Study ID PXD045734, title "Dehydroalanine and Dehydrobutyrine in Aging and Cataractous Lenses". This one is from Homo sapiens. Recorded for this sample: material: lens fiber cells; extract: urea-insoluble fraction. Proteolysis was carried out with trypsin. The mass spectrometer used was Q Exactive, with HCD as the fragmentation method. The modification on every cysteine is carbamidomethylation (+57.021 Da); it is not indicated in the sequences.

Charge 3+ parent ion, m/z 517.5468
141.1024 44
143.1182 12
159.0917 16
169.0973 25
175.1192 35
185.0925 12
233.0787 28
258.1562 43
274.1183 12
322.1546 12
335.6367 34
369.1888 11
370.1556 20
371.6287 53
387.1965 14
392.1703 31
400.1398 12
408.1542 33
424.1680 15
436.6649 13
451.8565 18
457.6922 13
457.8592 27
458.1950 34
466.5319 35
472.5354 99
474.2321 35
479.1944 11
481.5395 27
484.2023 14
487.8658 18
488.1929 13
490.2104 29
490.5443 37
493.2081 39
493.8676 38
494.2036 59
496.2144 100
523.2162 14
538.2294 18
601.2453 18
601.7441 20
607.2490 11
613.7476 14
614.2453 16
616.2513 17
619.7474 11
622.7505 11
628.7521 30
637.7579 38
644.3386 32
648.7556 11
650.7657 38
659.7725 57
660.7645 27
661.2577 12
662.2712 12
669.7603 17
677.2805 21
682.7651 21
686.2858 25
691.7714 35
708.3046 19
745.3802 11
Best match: no reliable match
Measured neutral mass: 1549.619 Da